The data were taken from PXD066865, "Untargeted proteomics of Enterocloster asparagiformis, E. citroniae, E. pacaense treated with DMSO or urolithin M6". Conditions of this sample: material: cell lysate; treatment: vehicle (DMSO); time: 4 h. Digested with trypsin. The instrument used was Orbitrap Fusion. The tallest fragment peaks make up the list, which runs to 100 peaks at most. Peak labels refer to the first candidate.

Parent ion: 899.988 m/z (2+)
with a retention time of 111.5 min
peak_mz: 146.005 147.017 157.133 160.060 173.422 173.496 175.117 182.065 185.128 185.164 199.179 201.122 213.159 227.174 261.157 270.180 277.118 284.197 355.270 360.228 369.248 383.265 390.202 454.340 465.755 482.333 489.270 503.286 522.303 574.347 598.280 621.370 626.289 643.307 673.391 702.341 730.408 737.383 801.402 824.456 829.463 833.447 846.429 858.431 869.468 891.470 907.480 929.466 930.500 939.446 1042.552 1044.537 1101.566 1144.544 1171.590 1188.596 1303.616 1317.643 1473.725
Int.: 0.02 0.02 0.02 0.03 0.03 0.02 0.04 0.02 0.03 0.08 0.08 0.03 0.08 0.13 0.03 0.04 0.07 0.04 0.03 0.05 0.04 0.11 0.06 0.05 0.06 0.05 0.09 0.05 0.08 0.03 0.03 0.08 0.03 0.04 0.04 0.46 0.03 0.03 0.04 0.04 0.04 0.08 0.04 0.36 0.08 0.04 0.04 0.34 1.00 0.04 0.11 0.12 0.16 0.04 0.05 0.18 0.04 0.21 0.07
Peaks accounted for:
y1 +R 175.117
y4 +TFV 522.303
y5 +V 621.370
y7 +PD 833.447
y8 +P 930.500
y8(2+) 465.755
y9 +N 1044.537
y10 +G 1101.566
y11 +S 1188.596
y12 +E 1317.643
y14 +GV 1473.725
b2 +LL 227.174
b4 +VG 383.265
b5 +V 482.333
b9 869.468
a2 199.179
a4 355.270
a5 454.340
p-NH3(2+) 891.470
internal LV-CO 185.164
internal VT 201.122
internal LV 213.159
internal LVG 270.180
internal LVGV 369.248
Sequences that fit:
- LLVGVESGNPPDVTFVR [99%]
Mods: none
Molecular formula: C81H131N21O25
Theoretical neutral mass: 1797.9625 Da
Intensity explained: 55%
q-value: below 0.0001
Protein: Extracellular solute-binding protein (ABID13_001870, A0AA41FLL7)
Residues: 100-116
Species: Enterocloster citroniae
Neutral mass: 1797.961 Da
Residues whose order the peaks leave open: P11-D12, T14-V16